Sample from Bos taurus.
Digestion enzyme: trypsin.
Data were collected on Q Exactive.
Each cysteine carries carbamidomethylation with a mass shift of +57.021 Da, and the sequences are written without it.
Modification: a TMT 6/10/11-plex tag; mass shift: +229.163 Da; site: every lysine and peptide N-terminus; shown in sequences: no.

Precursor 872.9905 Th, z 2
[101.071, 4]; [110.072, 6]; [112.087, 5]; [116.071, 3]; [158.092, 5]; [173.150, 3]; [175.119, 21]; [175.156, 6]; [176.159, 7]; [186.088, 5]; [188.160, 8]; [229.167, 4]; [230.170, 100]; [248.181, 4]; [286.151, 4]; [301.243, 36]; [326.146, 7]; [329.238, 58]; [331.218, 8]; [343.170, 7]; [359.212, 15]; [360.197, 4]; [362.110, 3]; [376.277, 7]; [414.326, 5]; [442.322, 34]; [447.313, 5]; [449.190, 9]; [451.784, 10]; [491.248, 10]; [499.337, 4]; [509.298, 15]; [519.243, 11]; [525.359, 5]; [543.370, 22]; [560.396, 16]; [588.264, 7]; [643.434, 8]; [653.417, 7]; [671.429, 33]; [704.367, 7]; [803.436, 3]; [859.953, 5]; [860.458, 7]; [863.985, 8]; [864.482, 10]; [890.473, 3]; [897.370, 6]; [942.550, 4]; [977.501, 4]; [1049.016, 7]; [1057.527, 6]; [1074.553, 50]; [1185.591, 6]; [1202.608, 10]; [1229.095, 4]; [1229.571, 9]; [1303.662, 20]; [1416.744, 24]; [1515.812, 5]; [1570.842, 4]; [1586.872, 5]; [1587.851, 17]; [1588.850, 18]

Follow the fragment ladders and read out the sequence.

Precursor m/z 872.9905, charge 2+, neutral mass 1743.966 Da.

y fragments, read from the C-terminus, starting with one water and one proton (19.018):
y1 175.119: +156.101 = R
y3 360.197: +185.078 = possibly A + N, or G + Q (order not shown)
y? 704.367: +344.170 = an unassigned stretch
y? 803.436: +99.069 = V
y? 890.473: +87.037 = S
y? 977.501: +87.028 = S
y? 1074.553: +97.052 = P
y? 1202.608: +128.055 = Q
y? 1303.662: +101.054 = T
y? 1416.744: +113.082 = L/I
Last y ion to MH+: 328.23 = V with the terminal +229.16

b series from the N-terminal end, starting value H+ (1.007):
b1 329.238: +328.231 = V with the terminal +229.16
b2 442.322: +113.084 = L/I
b3 543.370: +101.048 = T
b4 671.429: +128.059 = Q
b? 942.550: +271.121 = possibly D + R (order not shown)

From these steps alone: VLTQPSSV[344.170 Da][185.078 Da]R. L is written for L/I.

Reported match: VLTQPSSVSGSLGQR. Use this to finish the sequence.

344.170: SGSL, 344.170 by calculation
185.078: GQ, 185.080 by calculation
The whole peptide comes to 1743.968 Da, against 1743.966 measured.

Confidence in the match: 99%
What each peak is:
- y1, 175.119
- y3, 360.197
- y7, 704.367
- y8, 803.436
- y9, 890.473
- y10, 977.501
- y11, 1074.553
- y12, 1202.608
- y13, 1303.662
- y14, 1416.744
- b1, 329.238
- b2, 442.322
- b3, 543.370
- b4, 671.429
- b7, 942.550
- y1-NH3, 158.092
- y2-NH3, 286.151
- y3-NH3, 343.170
- y11-NH3, 1057.527
- y12-NH3, 1185.591
- b3-H2O, 525.359
- b4-H2O, 653.417
- a1, 301.243
- a2, 414.326
- a4, 643.434
- p-H2O++, 863.985
- p-NH3++, 864.482
- internal-GQ, 186.088
- immonium Q, 101.071
- immonium R-NH3, 112.087
- whole tag, 230.170